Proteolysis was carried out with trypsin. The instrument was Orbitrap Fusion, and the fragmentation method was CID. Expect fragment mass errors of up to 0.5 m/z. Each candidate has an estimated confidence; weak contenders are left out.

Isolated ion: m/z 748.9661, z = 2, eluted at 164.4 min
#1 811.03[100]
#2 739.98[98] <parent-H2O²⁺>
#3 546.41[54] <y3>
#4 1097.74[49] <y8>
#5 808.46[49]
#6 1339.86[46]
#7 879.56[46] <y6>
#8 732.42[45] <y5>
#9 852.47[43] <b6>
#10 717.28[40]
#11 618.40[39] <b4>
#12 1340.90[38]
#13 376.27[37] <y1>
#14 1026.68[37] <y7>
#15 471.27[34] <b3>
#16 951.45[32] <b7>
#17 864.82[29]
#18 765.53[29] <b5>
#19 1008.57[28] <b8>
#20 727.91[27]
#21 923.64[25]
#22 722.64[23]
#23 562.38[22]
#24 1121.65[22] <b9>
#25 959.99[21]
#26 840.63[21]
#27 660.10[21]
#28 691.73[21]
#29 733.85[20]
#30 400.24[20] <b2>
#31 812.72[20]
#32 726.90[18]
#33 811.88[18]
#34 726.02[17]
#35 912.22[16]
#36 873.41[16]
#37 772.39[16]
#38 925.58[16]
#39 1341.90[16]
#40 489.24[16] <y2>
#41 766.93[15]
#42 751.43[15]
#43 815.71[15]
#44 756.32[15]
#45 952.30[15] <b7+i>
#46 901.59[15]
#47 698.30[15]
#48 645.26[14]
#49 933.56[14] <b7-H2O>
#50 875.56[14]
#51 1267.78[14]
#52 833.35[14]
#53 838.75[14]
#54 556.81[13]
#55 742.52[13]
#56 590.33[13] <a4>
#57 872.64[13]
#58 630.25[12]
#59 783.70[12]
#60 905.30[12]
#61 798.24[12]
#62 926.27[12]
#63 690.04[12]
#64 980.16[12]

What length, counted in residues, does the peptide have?
Length: 10 residues.

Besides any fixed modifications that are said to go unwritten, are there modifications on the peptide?
Yes. Modification list: a TMT 6/10/11-plex tag on the N-terminus and a TMT 6/10/11-plex tag on K10.

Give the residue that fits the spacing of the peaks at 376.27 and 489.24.
The distance between the peaks is 112.97, which fits the residue mass of leucine or isoleucine (L/I), 113.08.

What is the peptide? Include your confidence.
(tmt)-GLAFFSVGLK(tmt) (confidence 99%)

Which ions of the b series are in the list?
b2, b3, b4, b5, b6, b7, b8 and b9.

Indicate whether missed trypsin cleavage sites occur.
Zero.